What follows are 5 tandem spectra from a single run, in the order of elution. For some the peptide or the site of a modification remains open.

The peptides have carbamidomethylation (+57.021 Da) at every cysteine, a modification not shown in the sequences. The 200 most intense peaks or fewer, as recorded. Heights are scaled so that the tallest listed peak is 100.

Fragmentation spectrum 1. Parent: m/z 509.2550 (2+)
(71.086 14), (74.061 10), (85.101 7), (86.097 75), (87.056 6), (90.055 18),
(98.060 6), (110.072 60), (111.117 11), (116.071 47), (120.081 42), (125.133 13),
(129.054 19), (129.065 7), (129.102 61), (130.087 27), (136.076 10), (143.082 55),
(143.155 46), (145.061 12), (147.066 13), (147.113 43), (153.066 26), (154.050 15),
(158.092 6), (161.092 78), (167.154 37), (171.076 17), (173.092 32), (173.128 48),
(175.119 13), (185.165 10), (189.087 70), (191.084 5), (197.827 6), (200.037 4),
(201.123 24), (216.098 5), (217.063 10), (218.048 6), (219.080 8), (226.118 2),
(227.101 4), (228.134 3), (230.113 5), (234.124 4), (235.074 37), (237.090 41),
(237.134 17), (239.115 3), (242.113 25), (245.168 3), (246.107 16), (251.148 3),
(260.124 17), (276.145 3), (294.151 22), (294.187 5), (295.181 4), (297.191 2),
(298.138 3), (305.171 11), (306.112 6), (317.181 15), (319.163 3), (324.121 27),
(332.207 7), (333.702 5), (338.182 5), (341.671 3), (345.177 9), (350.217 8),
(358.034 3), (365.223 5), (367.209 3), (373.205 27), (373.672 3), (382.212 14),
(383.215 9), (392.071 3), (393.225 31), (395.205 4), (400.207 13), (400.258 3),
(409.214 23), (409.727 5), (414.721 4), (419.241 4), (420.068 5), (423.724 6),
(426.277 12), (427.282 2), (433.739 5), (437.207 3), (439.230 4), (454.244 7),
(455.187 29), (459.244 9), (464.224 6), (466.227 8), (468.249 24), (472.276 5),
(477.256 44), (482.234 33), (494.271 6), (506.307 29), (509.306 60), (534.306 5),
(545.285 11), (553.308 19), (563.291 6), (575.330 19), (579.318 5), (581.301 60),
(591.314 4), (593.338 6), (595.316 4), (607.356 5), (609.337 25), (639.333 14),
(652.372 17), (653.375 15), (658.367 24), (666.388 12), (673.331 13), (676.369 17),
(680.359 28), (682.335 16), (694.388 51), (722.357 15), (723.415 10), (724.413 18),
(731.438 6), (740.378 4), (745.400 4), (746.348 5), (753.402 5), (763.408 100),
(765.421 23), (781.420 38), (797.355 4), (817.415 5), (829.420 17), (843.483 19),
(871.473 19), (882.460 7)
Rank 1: no reliable match

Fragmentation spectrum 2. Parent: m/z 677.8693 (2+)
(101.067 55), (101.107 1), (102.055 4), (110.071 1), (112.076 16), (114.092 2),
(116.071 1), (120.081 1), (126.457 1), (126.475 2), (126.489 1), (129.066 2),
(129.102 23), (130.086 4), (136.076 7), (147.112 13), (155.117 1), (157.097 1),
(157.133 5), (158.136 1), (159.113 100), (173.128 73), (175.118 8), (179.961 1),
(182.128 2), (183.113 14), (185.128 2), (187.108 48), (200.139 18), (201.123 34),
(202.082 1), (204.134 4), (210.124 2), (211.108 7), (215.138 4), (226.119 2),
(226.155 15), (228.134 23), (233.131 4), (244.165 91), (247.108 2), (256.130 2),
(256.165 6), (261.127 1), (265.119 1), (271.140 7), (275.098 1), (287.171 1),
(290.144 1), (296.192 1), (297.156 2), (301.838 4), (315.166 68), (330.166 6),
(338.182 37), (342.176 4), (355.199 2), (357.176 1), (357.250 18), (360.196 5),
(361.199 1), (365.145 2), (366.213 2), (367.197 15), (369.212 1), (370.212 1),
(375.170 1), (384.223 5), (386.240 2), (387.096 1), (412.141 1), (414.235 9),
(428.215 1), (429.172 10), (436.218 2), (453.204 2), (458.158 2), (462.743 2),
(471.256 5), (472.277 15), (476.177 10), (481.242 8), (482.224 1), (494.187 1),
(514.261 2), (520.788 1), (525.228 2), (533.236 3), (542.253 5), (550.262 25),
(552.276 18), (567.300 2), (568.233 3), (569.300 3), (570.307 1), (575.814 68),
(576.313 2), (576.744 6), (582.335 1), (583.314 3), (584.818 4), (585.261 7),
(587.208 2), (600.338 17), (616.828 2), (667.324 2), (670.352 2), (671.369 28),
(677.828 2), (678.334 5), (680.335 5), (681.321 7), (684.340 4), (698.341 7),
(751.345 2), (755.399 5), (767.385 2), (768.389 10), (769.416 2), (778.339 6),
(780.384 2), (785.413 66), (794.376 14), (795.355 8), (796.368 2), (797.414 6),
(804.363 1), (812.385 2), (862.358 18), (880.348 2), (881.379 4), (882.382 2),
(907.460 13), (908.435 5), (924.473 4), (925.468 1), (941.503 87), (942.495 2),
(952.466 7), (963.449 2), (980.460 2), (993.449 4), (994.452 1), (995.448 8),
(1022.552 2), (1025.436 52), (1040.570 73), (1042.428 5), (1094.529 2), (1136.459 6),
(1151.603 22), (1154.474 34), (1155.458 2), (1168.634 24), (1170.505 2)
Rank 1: no confident match

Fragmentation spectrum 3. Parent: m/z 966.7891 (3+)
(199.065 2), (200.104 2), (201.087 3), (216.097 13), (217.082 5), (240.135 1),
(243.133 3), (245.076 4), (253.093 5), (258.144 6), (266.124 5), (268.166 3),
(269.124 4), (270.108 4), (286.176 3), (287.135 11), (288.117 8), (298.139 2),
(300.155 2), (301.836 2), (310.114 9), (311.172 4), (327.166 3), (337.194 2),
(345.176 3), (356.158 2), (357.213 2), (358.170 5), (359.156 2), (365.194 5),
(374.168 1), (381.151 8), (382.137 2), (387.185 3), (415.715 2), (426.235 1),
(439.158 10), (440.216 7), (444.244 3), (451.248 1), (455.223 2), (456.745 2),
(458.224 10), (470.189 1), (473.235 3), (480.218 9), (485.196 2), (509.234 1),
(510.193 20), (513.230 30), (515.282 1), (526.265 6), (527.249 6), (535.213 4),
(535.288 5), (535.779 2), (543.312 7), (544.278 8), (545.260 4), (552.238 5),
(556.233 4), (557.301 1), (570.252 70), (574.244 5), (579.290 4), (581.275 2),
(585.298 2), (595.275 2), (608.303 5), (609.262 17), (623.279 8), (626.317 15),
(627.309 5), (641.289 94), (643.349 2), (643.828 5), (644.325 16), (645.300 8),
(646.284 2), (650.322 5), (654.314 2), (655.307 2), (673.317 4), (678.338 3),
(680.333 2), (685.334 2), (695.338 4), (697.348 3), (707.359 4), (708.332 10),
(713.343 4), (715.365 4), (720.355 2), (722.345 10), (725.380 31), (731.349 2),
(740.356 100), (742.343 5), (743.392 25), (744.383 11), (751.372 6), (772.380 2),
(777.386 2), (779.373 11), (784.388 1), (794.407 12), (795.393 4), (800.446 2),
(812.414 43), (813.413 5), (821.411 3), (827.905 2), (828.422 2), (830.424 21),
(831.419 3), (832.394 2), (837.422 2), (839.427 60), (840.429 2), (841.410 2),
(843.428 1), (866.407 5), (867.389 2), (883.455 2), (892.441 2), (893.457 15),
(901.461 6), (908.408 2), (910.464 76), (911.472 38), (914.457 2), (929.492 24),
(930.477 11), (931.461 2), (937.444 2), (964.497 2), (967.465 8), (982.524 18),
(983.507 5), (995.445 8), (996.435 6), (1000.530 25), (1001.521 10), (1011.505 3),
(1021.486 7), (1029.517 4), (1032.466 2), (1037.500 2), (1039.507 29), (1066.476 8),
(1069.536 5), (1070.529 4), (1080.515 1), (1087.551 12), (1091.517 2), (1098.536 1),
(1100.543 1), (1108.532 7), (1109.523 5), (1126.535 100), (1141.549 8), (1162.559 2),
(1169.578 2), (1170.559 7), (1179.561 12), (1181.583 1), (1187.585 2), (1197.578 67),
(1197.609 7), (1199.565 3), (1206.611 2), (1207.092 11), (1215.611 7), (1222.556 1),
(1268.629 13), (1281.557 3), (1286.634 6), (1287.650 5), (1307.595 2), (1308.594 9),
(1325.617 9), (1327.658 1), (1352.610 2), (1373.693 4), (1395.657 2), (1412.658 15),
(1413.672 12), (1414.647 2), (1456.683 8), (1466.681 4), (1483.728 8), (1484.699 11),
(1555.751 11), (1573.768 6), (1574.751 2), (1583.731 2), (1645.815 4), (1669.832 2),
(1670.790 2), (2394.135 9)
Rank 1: unassigned

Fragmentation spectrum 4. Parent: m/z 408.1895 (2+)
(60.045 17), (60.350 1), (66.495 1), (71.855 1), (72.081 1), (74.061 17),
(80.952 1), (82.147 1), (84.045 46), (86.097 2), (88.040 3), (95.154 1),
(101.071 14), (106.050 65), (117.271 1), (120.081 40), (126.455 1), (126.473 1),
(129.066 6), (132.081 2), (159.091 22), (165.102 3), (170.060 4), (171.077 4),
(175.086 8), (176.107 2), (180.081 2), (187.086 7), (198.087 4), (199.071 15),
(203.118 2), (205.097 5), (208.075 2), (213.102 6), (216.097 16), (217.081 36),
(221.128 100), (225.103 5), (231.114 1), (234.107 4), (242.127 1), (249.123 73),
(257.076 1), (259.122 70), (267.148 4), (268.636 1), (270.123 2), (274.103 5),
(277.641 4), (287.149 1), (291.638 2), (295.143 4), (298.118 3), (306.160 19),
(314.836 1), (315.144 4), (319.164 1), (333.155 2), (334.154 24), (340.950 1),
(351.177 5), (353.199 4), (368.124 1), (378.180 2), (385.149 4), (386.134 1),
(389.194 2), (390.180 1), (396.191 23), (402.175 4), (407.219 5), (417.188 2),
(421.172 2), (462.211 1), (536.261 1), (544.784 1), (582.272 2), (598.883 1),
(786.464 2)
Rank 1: none found

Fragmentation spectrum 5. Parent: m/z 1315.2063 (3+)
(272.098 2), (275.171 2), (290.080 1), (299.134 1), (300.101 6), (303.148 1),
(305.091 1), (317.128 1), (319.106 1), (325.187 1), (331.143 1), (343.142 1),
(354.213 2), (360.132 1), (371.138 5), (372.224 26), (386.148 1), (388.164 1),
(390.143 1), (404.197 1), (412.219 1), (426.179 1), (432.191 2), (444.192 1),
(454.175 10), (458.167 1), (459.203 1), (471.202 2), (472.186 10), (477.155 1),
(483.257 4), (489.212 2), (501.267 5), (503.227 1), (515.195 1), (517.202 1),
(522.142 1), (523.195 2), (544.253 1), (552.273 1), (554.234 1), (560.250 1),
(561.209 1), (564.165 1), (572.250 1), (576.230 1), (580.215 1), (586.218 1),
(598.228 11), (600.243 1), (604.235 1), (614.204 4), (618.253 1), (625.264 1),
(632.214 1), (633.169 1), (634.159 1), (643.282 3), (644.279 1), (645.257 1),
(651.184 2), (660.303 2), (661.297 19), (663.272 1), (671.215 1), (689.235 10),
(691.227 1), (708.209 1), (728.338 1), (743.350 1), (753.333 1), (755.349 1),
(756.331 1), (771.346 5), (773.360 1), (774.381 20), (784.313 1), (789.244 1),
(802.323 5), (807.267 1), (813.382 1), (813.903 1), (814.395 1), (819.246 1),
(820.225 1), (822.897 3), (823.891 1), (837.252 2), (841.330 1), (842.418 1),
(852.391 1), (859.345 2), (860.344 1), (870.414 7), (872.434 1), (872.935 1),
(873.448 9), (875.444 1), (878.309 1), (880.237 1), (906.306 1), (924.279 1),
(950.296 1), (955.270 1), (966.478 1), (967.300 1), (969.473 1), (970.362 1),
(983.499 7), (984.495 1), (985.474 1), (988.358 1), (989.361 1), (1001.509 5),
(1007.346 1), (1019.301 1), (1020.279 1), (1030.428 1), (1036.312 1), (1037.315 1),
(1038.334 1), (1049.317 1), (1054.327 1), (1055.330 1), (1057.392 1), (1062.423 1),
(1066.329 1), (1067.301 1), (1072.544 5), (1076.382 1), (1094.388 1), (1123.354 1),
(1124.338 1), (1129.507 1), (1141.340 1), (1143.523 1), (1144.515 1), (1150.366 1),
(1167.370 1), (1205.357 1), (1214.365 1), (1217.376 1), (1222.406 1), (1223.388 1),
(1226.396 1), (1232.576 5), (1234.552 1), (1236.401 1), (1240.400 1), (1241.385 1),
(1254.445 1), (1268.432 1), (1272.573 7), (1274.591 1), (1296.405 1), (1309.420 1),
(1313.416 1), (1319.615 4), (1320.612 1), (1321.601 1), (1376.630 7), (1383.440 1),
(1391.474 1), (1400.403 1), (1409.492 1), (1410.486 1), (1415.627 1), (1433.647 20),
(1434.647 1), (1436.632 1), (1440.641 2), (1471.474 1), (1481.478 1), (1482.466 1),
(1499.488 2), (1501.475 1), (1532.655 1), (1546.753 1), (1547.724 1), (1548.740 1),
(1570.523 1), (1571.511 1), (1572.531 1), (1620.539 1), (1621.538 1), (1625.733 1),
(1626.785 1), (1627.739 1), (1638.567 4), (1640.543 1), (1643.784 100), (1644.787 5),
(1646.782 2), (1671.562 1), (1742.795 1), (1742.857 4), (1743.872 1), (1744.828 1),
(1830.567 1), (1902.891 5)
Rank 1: none found

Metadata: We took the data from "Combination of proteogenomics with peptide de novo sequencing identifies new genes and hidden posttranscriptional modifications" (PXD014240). Organism: Sordaria macrospora. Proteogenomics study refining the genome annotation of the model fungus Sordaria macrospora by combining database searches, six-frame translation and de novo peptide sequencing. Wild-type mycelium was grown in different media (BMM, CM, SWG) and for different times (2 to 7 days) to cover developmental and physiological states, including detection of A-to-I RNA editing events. Sample conditions: strain: R19027 (wild type); genotype: wild type; genome: PRJNA391581; material: mycelium; time: 7 days; medium: BMM liquid medium; method: trypsin digestion, pH 8. Protease: trypsin.